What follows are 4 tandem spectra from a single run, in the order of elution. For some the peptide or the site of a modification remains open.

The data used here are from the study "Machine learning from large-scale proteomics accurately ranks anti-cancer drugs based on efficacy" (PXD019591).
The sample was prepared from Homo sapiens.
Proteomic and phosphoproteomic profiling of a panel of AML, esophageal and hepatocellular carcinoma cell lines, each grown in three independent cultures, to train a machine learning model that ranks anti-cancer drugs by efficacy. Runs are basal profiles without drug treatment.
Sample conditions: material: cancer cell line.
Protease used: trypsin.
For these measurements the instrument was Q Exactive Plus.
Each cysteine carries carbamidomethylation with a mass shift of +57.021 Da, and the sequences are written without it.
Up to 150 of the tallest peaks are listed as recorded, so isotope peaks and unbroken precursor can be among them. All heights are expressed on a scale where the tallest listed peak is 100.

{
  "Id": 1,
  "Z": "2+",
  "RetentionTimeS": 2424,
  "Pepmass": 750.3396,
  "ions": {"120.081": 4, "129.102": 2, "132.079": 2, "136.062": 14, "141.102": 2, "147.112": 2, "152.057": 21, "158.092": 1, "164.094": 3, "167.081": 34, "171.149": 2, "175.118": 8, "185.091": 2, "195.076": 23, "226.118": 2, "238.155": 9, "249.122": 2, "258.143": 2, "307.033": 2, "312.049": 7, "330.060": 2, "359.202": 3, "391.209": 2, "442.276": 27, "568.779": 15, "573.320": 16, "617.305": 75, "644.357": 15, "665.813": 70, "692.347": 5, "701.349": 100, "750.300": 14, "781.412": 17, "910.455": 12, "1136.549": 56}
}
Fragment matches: y1-NH3 158.092, y1 175.118, y7^2 391.209, y4 442.276, y10^2 568.779, y5 573.320, y11^2 617.305, y6 644.357, parent-H3PO4^2 701.349, y7 781.412, y8 910.455, y10 1136.549
Best match: VS[+79.9663]PPEEHAMPIGR
Match probability: 99%
Modified residues: phosphorylation on S2
Mass error: +0.5 ppm
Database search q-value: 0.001
Peptide ends: one end was not made by the enzyme
Order not fixed by the main ion series: V1-S2, P4-E5, P10-G12

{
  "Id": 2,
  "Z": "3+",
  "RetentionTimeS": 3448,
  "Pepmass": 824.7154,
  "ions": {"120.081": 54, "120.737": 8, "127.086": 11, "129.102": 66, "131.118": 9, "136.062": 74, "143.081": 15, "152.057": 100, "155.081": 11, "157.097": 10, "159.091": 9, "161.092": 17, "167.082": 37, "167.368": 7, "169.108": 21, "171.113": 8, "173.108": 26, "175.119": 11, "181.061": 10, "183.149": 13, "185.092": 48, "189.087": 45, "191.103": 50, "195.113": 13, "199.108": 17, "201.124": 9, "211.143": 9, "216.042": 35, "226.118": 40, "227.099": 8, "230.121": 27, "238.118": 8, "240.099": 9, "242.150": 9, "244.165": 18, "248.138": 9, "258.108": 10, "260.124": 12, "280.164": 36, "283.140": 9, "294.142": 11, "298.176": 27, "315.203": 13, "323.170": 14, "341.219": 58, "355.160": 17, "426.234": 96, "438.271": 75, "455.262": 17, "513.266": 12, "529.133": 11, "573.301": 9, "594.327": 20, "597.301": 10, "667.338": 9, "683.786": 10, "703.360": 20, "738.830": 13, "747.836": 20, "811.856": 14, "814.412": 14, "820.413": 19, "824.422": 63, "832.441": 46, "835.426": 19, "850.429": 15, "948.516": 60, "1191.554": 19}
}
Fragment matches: imm(F) 120.081, y2 191.103, imm(Y(ph)) 216.042, y3-H2O 260.124, b4 455.262, y7 703.360, b13-H2O^2 738.830, b13^2 747.836, b14^2 811.856, b8 835.426, y8 850.429, b9 948.516, b10 1191.554
Best match: KTPQGPPEIY[+79.9663]SDTQFPSLQSTA
Match probability: 80%
Close rivals: KTPQGPPEIYS[+79.9663]DTQFPSLQSTA 5%
The peaks do not settle the modification site.

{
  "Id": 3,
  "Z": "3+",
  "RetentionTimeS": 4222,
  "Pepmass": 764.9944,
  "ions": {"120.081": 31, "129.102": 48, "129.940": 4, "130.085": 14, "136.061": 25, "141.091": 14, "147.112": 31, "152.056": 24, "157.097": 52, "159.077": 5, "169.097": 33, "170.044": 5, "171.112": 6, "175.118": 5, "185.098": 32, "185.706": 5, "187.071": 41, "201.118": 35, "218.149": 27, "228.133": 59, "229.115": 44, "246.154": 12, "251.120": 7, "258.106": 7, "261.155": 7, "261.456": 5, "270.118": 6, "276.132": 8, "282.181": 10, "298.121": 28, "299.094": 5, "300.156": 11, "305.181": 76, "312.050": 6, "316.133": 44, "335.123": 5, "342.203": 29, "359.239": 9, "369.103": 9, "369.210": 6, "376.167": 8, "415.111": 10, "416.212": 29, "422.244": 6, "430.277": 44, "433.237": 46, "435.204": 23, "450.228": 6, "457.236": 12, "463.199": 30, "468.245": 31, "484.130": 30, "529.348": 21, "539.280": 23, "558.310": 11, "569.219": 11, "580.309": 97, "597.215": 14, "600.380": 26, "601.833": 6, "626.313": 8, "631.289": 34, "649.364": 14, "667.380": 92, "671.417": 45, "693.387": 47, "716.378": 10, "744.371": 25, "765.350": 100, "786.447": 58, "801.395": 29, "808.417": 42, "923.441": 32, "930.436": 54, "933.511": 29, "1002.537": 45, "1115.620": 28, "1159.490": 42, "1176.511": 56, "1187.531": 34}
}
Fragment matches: imm(F) 120.081, y1-H2O 129.102, y1-NH3 130.085, y1 147.112, a2 157.097, y2 218.149, internal-GEA 258.106, internal-PAL 282.181, b3-H2O 298.121, internal-LGE 300.156, y3 305.181, b3 316.133, internal-PMF 376.167, y4-NH3 416.212, y4 433.237, a4 435.204, b4 463.199, internal-PALGE 468.245, internal-PALGEA 539.280, y5 580.309, b6 631.289, y6 693.387, a7 716.378, b7 744.371, b8 801.395, y7 808.417, y8 923.441, b9 930.436
Best match: SPMFPALGEASS[+79.9663]DDDLFQSAK
Match probability: 50%
Close rivals: SPMFPALGEAS[+79.9663]SDDDLFQSAK 45%
The peaks do not settle the modification site.

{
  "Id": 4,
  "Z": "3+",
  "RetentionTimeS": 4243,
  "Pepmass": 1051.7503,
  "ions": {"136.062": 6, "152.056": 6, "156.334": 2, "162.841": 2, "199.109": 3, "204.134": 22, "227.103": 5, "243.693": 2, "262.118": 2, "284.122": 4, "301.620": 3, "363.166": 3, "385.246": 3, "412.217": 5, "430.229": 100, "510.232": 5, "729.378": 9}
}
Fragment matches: internal-PE-CO 199.109, y2 204.134, internal-PE 227.103, internal-FN 262.118, internal-PEG 284.122, b3 363.166, y4-H2O 412.217, y4 430.229, b4 510.232, y7 729.378
Best match: TFNFLENADDS[+79.9663]DEDEENDMIEGIPEGK
Match probability: 60%